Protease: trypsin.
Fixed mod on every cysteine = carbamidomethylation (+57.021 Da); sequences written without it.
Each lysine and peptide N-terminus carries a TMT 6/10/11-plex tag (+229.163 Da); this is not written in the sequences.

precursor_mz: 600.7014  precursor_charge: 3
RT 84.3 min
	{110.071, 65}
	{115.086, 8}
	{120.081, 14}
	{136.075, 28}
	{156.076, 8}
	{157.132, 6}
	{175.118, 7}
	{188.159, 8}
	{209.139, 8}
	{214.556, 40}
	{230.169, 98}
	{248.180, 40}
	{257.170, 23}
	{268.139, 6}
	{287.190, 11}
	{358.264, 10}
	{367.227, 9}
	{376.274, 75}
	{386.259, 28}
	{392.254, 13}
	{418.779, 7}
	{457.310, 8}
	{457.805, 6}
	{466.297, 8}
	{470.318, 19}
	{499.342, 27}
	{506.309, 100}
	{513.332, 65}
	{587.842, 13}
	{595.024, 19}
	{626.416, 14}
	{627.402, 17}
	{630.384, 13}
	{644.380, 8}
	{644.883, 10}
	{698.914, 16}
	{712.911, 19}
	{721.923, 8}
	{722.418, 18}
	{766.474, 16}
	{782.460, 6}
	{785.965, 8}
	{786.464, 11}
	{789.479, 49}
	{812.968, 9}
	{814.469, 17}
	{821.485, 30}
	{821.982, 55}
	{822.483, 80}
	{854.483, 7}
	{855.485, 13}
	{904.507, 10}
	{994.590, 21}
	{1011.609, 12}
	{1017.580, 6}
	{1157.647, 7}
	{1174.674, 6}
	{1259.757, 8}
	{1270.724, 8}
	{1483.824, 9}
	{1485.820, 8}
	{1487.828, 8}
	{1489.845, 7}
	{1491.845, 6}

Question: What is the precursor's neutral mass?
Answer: Neutral mass: 1799.082 Da; formula: (m/z − 1.00728) × 3.

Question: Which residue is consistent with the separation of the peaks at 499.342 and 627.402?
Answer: Measured gap 128.060 versus residue mass 128.059: a match to glutamine (Q).

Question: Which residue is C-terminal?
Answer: It is lysine (K).

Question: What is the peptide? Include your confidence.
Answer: GVIQRLDYLHK
Certainty: 0.99
Other candidates: none in contention

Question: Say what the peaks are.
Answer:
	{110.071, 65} imm. H
	{115.086, 8} unassigned
	{120.081, 14} unassigned
	{136.075, 28} imm. Y
	{156.076, 8} unassigned
	{157.132, 6} unassigned
	{175.118, 7} unassigned
	{188.159, 8} unassigned
	{209.139, 8} unassigned
	{214.556, 40} unassigned
	{230.169, 98} tag ion
	{248.180, 40} unassigned
	{257.170, 23} y2^2
	{268.139, 6} unassigned
	{287.190, 11} b1
	{358.264, 10} a2
	{367.227, 9} unassigned
	{376.274, 75} y1
	{386.259, 28} b2
	{392.254, 13} b5^2
	{418.779, 7} unassigned
	{457.310, 8} unassigned
	{457.805, 6} unassigned
	{466.297, 8} unassigned
	{470.318, 19} unassigned
	{499.342, 27} b3
	{506.309, 100} b7^2
	{513.332, 65} y2
	{587.842, 13} b8^2
	{595.024, 19} prec-NH3^3
	{626.416, 14} y3
	{627.402, 17} b4
	{630.384, 13} unassigned
	{644.380, 8} b9^2
	{644.883, 10} b9^2 M+1
	{698.914, 16} y9-H2O^2
	{712.911, 19} b10^2
	{721.923, 8} unassigned
	{722.418, 18} unassigned
	{766.474, 16} b5-NH3
	{782.460, 6} unassigned
	{785.965, 8} unassigned
	{786.464, 11} unassigned
	{789.479, 49} y4
	{812.968, 9} unassigned
	{814.469, 17} unassigned
	{821.485, 30} unassigned
	{821.982, 55} unassigned
	{822.483, 80} unassigned
	{854.483, 7} unassigned
	{855.485, 13} unassigned
	{904.507, 10} y5
	{994.590, 21} b7-NH3
	{1011.609, 12} b7
	{1017.580, 6} y6
	{1157.647, 7} b8-NH3
	{1174.674, 6} b8
	{1259.757, 8} unassigned
	{1270.724, 8} b9-NH3
	{1483.824, 9} unassigned
	{1485.820, 8} unassigned
	{1487.828, 8} unassigned
	{1489.845, 7} unassigned
	{1491.845, 6} unassigned

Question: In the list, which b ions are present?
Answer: b1, b2, b3, b4, b5, b7, b8, b9 and b10.

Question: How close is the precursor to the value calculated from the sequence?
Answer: Theory gives m/z 600.7014; the error is then 0.0 ppm.

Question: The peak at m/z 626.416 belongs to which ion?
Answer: m/z 626.416 corresponds to y3, i.e. the last 3 residues (LHK), charge 1+.

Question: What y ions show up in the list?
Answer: y1, y2, y3, y4, y5 and y6.